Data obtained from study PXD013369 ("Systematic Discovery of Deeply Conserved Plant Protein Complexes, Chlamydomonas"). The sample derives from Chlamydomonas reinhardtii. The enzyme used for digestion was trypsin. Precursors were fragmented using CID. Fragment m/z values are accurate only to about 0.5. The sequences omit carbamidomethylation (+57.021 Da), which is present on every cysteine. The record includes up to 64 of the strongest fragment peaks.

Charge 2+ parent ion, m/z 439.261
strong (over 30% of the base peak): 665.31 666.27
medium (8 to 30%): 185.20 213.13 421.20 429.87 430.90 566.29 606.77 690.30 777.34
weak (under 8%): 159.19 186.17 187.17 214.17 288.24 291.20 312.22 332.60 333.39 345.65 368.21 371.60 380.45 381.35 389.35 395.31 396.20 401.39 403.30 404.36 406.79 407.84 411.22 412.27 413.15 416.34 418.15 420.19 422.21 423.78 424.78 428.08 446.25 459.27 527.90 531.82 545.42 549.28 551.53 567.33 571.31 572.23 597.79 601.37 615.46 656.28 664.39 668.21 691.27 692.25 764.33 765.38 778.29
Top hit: IVVQFSGK
Match confidence: 95%
Alternatives: none in contention
Mods: none
Chemical formula: C41H68N10O11
Bond coverage: 3 of 7
Species: Chlamydomonas reinhardtii
Measured neutral mass: 876.507 Da
Assigned peaks:
  185.20 a2
  187.17 y2-NH3
  213.13 b2
  312.22 b3
  421.20 y4-NH3
  566.29 y5
  567.33 y5 iso1
  656.28 b6-H2O
  665.31 y6
  666.27 y6 iso1
  764.33 y7
  765.38 y7 iso1